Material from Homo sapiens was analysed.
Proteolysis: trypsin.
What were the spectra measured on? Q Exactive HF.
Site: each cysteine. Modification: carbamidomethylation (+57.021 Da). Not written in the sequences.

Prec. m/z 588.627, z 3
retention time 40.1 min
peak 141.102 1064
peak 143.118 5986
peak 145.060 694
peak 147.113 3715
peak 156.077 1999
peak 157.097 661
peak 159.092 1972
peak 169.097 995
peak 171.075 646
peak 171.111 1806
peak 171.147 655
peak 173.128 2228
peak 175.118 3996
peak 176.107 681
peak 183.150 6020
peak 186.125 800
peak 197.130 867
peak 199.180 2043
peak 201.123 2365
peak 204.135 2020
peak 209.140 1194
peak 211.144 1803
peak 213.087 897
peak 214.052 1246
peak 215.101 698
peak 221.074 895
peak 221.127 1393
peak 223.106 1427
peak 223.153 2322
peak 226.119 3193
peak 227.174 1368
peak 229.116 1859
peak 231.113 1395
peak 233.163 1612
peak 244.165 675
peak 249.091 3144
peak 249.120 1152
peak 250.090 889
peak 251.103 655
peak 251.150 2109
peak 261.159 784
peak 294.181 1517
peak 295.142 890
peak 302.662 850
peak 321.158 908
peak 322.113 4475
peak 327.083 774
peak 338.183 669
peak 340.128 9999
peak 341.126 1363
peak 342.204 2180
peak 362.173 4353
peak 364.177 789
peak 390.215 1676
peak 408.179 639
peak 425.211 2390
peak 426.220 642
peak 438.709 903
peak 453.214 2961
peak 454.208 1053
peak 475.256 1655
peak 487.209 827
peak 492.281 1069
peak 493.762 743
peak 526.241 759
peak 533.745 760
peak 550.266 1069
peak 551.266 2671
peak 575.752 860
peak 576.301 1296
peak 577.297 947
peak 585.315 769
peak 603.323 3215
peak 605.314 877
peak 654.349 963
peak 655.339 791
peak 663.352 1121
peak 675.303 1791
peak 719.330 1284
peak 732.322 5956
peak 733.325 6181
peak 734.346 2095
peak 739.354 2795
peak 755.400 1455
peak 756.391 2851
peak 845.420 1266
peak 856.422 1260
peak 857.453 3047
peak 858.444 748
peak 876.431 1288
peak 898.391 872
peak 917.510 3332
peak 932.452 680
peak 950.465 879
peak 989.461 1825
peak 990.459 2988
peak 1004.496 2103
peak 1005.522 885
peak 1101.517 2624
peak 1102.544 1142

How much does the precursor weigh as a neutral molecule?
The neutral mass is 1762.859 Da, from (m/z − 1.00728) × 3.

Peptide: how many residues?
14 amino acid residues.

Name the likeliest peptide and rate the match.
SDHIPIPQHYWWGK
Match confidence: firm, 99%

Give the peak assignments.
- y1, 147.113
- imm W, 159.092
- y2-H2O, 186.125
- y2, 204.135
- b3-H2O, 322.113
- b3, 340.128
- y3, 390.215
- y6 2+, 438.709
- b4, 453.214
- HYW internal, 487.209
- PQHY internal, 526.241
- b5, 550.266
- y8 2+, 551.266
- y4, 576.301
- b6, 663.352
- y5, 739.354
- y6, 876.431
- y8, 1101.517
Looks chimeric with: TM[Oxidation]LLQPAGSLGSYSYR, 3+, precursor 587.29. Ions: y1 175.118, b2 249.091, y2 338.183, b3 362.173, b5 603.323, y7 845.420, y8 932.452